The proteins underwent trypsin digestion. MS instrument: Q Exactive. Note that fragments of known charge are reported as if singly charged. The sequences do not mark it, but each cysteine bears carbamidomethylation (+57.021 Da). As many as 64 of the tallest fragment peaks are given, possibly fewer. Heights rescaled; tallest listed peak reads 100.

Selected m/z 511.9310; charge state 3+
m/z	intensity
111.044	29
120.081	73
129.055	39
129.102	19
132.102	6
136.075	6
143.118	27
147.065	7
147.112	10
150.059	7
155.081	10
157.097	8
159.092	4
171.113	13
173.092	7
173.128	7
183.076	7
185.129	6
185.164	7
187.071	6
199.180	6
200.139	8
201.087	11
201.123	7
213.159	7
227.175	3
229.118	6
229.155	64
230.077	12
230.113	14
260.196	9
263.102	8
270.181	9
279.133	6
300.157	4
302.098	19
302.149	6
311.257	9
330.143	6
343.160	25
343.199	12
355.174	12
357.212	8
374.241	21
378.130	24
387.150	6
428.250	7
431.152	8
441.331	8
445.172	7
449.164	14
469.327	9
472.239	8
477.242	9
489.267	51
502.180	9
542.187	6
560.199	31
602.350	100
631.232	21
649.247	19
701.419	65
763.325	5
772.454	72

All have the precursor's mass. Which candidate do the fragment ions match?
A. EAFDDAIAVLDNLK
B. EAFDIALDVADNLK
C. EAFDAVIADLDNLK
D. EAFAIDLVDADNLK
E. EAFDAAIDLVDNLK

Select A (EAFDDAIAVLDNLK). Ion types: b and y; matched: 9 for A, 5 for B, 6 for C, 5 for D and 6 for E.

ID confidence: firm, 99%
Peak labels:
immonium F: 120.081
y1-18: 129.102
int AV-28: 143.118
y1: 147.112
int AV: 171.113
a2: 173.092
b2-18: 183.076
int AI: 185.129
int VL-28: 185.164
int DA: 187.071
b2: 201.087
int LD-28: 201.123
int VL: 213.159
int LD: 229.118
int DN: 230.077
y2: 260.196
int FD: 263.102
int DAI: 300.157
int DDA: 302.098
b3-18: 330.143
int LDN: 343.160
y3-17: 357.212
y3: 374.241
int FDD: 378.130
b4-18: 445.172
int AFDD: 449.164
y4-17: 472.239
y4: 489.267
b5-18: 560.199
y5: 602.350
b6-18: 631.232
b6: 649.247
y6: 701.419
y7: 772.454